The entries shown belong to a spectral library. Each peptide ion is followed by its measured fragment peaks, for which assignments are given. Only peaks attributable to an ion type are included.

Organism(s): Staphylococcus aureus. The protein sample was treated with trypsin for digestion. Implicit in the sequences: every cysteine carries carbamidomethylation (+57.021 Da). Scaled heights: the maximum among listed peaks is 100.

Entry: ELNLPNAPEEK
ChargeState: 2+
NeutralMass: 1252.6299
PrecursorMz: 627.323
Mz: [87.056,102.055,129.103,147.113,200.140,212.104,215.139,225.123,227.103,228.134,243.134,258.144,276.156,283.140,339.166,356.144,357.177,387.188,392.695,442.265,452.252,470.261,484.240,502.251,509.236,573.288,638.279,670.301,687.331,766.369,767.358,784.384,897.469,994.480,1011.510]
rel_int: [11,5,2,3,12,3,29,18,2,10,13,3,6,7,57,5,32,2,9,4,3,3,3,38,4,13,5,1,7,4,5,100,10,2,11]
assignment: ["Imm-N","a1","y1-H2O","y1","int(LN-CO)","int(PN)","a2","b2-H2O","int(PE)","int(LN)","b2","y2-H2O","y2","int(PNA)","b3-H2O","int(PEE)","b3","y3-H2O","y7²⁺","a4","b4-H2O","b4","y4-H2O","y4","int(PNAPE)","y5","int(PNAPEE)","y6-NH3","y6","y7-H2O","y7-NH3","y7","y8","y9-NH3","y9"]
P(correct): 99%

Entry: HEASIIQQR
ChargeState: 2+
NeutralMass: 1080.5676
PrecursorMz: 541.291
Mz: [84.045,86.097,101.071,110.072,175.119,239.114,249.099,267.109,320.135,338.146,414.208,425.176,431.236,538.265,544.321,657.405,744.435,815.474,944.518]
rel_int: [6,35,4,100,18,31,18,58,15,7,4,4,7,4,13,5,20,71,36]
assignment: ["Imm-E-H2O","Imm-L/I","Imm-Q","Imm-H","y1","a2","b2-H2O","b2","b3-H2O","b3","y3-NH3","b4","y3","b5","y4","y5","y6","y7","y8"]
P(correct): 99%

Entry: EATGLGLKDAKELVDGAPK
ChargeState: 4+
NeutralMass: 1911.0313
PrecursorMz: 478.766
Mz: [143.118,147.113,159.077,171.113,173.093,183.077,201.087,215.138,226.155,228.134,243.135,244.166,284.127,315.202,341.146,372.224,487.252,514.294,518.635,518.969,537.642,542.800,571.326,586.321,589.313,699.406,720.909,752.434,828.446]
rel_int: [57,26,15,21,22,31,21,9,20,10,12,100,12,10,14,44,57,22,12,21,31,9,21,28,12,33,39,12,29]
assignment: ["int(GL-CO)","y1","int(TG)","int(GL)","a2","b2-H2O","b2","int(EL-CO)","y2-H2O","int(GLG)","int(EL)","y2","b3-H2O","y3","b4-H2O","y4","y5","y10²⁺","y15³⁺","y15³⁺ isotope","y16³⁺","b11²⁺","y17³⁺","y6","b18³⁺","y7","y14²⁺","b8-H2O","y8"]
P(correct): 99%

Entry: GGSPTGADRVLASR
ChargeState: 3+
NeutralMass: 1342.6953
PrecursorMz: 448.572
Mz: [112.087,115.051,157.097,158.093,167.082,171.113,174.087,175.119,184.072,185.092,199.108,202.083,262.151,333.188,351.225,381.548,408.741,444.257,446.273,472.768,514.286,523.292,545.341,562.811,571.818,615.333,927.500]
rel_int: [2,5,7,2,3,8,7,9,2,9,5,11,2,7,14,53,4,9,6,85,16,100,4,10,95,8,2]
assignment: ["Imm-R-NH3","b2","int(SP-CO)","y1-NH3","int(SP-H2O)","int(PT-CO)","a3","y1","b3-H2O","int(SP)","int(PT)","b3","y2","y3","y6²⁺","y11³⁺","y7²⁺","y8²⁺","y4","y9²⁺","y10-H2O²⁺","y10²⁺","y5","y11-H2O²⁺","y11²⁺","y12²⁺","y9-NH3"]
P(correct): 99%

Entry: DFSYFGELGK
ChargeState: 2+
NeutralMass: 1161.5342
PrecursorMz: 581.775
Mz: [84.045,84.081,86.097,120.081,129.102,130.086,136.076,143.118,147.113,171.113,186.124,187.109,204.135,205.098,235.108,263.103,317.219,332.124,334.140,350.134,497.202,503.283,650.352,813.412,900.447]
rel_int: [3,9,33,32,24,4,15,3,5,2,4,2,11,4,100,20,12,13,10,6,4,21,29,14,33]
assignment: ["Imm-E-H2O","Imm-K-NH3","Imm-L/I","Imm-F","y1-H2O","y1-NH3","Imm-Y","int(LG-CO)","y1","int(LG)","y2-H2O","y2-NH3","y2","int(FG)","a2","b2","y3","b3-H2O","int(FGE)","b3","int(YFGE)","y5","y6","y7","y8"]
P(correct): 99%

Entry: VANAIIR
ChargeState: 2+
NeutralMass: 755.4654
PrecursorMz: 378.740
Mz: [72.082,86.097,87.056,143.118,158.092,171.113,175.119,186.088,257.124,271.176,285.156,288.203,299.171,370.208,401.287,472.325,569.340,586.368,640.375,657.405]
rel_int: [100,17,5,36,3,21,11,4,2,4,4,12,3,1,7,11,3,30,3,14]
assignment: ["Imm-V","Imm-L/I","Imm-N","a2","y1-NH3","b2","y1","int(AN)","int(ANA)","y2-NH3","b3","y2","int(NAI)","int(ANAI)","y3","y4","y5-NH3","y5","y6-NH3","y6"]
P(correct): 99%